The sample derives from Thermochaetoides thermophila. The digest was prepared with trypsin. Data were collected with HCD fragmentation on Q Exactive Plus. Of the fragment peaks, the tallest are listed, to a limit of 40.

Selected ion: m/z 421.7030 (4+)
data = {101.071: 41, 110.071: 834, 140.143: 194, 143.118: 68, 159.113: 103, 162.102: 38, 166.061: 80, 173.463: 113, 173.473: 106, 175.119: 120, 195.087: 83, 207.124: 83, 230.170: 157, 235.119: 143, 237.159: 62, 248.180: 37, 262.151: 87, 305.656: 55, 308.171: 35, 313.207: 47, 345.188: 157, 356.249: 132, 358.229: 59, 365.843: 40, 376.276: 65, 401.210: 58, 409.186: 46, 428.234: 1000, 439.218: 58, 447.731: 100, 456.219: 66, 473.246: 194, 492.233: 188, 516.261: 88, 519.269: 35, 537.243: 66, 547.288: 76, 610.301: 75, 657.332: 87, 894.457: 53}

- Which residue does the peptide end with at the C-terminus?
  Arginine (R)

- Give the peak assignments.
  {"175.119": "y1+", "262.151": "y2+", "409.186": "y3+", "537.243": "y4+", "365.843": "y9+++", "492.233": "b2+", "345.188": "y3-CH4SO+", "473.246": "y4-CH4SO+", "610.301": "y5-CH4SO+", "894.457": "y8-CH4SO+", "428.234": "b2-CH4SO+", "308.171": "internal HGL", "519.269": "internal PHGLN", "101.071": "Q immonium", "110.071": "H immonium", "230.170": "cleaved tag"}

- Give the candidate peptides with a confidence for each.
  [+229.1629]-M[+15.9949]DPHGLNHQM[+15.9949]SR
Conf.: confident